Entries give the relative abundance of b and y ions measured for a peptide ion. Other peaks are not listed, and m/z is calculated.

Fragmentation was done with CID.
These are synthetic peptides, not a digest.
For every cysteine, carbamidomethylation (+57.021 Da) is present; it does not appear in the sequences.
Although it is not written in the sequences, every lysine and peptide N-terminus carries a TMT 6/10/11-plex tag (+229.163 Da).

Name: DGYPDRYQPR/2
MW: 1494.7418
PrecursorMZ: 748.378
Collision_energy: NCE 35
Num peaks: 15
272.172 2 y2
345.197 8 b1
360.201 7 y5(2+)
466.241 1 y7(2+)
563.294 2 y4
565.282 3 b3
576.283 100 y9(2+)
612.796 1 b8(2+)
661.322 5 b9(2+)
662.335 3 b4
719.395 20 y5
777.362 19 b5
1151.559 6 y9
1224.585 2 b8
1321.637 1 b9

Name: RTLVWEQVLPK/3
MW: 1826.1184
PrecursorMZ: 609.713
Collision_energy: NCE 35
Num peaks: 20
237.168 6 y2(2+)
293.710 2 y3(2+)
350.239 1 b4(2+)
376.276 10 y1
443.279 4 b5(2+)
473.328 84 y2
507.800 14 b6(2+)
571.830 65 b7(2+)
586.413 20 y3
621.364 68 b8(2+)
677.906 100 b9(2+)
685.481 7 y4
699.471 3 b4
726.432 1 b10(2+)
813.540 4 y5
885.551 2 b5
1014.593 4 b6
1142.652 2 b7
1241.720 3 b8
1354.804 2 b9

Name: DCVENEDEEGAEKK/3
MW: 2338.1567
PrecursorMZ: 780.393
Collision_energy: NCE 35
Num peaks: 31
345.197 6 b1
376.276 7 y1
431.792 2 y3(2+)
467.310 4 y4(2+)
495.821 34 y5(2+)
505.228 4 b2
560.342 15 y6(2+)
604.296 6 b3
624.864 41 y7(2+)
682.377 10 y8(2+)
733.339 15 b4
746.898 4 y9(2+)
803.920 7 y10(2+)
847.382 5 b5
862.576 3 y3
868.441 8 y11(2+)
917.975 4 y12(2+)
933.613 1 y4
976.424 6 b6
982.451 10 b13(2+)
990.635 5 y5
997.991 7 y13(2+)
1091.451 100 b7
1119.677 2 y6
1220.494 6 b8
1248.720 2 y7
1349.536 8 b9
1363.747 1 y8
1406.558 1 b10
1477.595 1 b11
1606.638 3 b12

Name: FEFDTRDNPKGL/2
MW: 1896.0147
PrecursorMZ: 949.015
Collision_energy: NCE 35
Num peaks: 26
377.239 4 b1
506.281 12 b2
546.381 3 y3
565.330 39 y8(2+)
570.780 2 b7(2+)
622.843 1 y9(2+)
627.801 1 b8(2+)
643.434 24 y4
653.350 5 b3
696.378 10 y10(2+)
757.477 63 y5
760.899 4 y11(2+)
768.377 100 b4
854.957 23 b10(2+)
869.424 9 b5
872.504 15 y6
883.467 25 b11(2+)
1025.525 5 b6
1028.605 2 y7
1129.653 93 y8
1140.552 60 b7
1244.680 5 y9
1254.595 17 b8
1351.648 1 b9
1391.748 8 y10
1520.791 4 y11

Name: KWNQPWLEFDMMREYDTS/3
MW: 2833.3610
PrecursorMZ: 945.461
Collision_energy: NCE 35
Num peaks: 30
444.279 17 b3(2+)
508.308 51 b4(2+)
556.834 11 b5(2+)
587.428 9 b1
649.874 51 b6(2+)
706.416 43 b7(2+)
768.821 3 y12(2+)
770.332 9 y6
770.937 60 b8(2+)
773.507 6 b2
844.472 49 b9(2+)
861.861 6 y13(2+)
887.550 14 b3
901.372 11 y7
901.985 100 b10(2+)
910.387 46 y14(2+)
967.505 11 b11(2+)
1015.609 29 b4
1032.412 31 y8
1033.026 26 b12(2+)
1111.076 3 b13(2+)
1147.439 11 y9
1175.598 6 b14(2+)
1257.129 11 b15(2+)
1294.508 17 y10
1298.741 3 b6
1314.643 14 b16(2+)
1423.550 14 y11
1536.635 9 y12
1819.767 6 y14

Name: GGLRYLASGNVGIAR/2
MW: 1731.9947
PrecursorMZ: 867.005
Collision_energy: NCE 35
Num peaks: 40
246.156 3 y2
287.192 3 b1
344.213 5 b2
359.240 53 y3
387.217 2 y8(2+)
416.262 42 y4
457.297 12 b3
479.277 6 y10(2+)
515.330 6 y5
524.311 2 b8(2+)
552.822 5 b9(2+)
560.809 6 y11(2+)
609.843 14 b10(2+)
613.398 12 b4
629.373 12 y6
638.860 8 y12(2+)
659.377 19 b11(2+)
686.394 9 y7
687.888 100 b12(2+)
695.402 9 y13(2+)
723.912 9 y14(2+)
744.430 73 b13(2+)
773.426 27 y8
776.462 9 b5
779.949 59 b14(2+)
844.464 67 y9
889.546 6 b6
957.548 19 y10
960.583 12 b7
1047.615 6 b8
1104.636 11 b9
1120.611 41 y11
1218.679 16 b10
1276.712 5 y12
1317.748 9 b11
1374.769 14 b12
1389.796 2 y13
1446.818 2 y14
1487.853 8 b13
1558.890 39 b14

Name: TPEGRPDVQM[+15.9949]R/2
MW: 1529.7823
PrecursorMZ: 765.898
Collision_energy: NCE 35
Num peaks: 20
331.218 9 b1
332.658 1 y5(2+)
450.213 2 y3
487.745 3 y8(2+)
491.761 4 b7(2+)
549.281 42 y4
557.313 29 b3
600.793 7 y10(2+)
605.325 3 b9(2+)
614.335 2 b4
664.308 3 y5
678.843 5 b10(2+)
770.436 3 b5
867.489 1 b6
974.484 15 y8
982.516 100 b7
1081.584 3 b8
1200.579 4 y10
1209.642 3 b9
1356.678 3 b10

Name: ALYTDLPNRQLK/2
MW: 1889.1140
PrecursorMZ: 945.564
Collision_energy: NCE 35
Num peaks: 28
301.207 7 b1
376.276 6 y1
414.291 12 b2
489.360 3 y2
492.811 2 y6(2+)
549.353 49 y7(2+)
577.355 11 b3
606.867 2 y8(2+)
617.418 5 y3
678.402 5 b4
701.388 2 b10(2+)
738.922 2 y10(2+)
757.930 3 b11(2+)
773.519 3 y4
793.429 100 b5
795.464 5 y11(2+)
887.562 2 y5
906.513 16 b6
984.615 28 y6
1097.699 94 y7
1117.609 1 b8
1212.726 7 y8
1273.710 3 b9
1313.774 11 y9
1401.769 2 b10
1476.837 10 y10
1514.853 6 b11
1589.921 6 y11

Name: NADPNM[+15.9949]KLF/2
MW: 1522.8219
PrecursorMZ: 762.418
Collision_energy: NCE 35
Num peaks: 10
344.213 6 b1
415.250 5 b2
530.277 100 b3
623.337 7 b7(2+)
636.428 2 y3
679.879 22 b8(2+)
741.373 1 b5
994.559 55 y6
1109.586 3 y7
1180.623 2 y8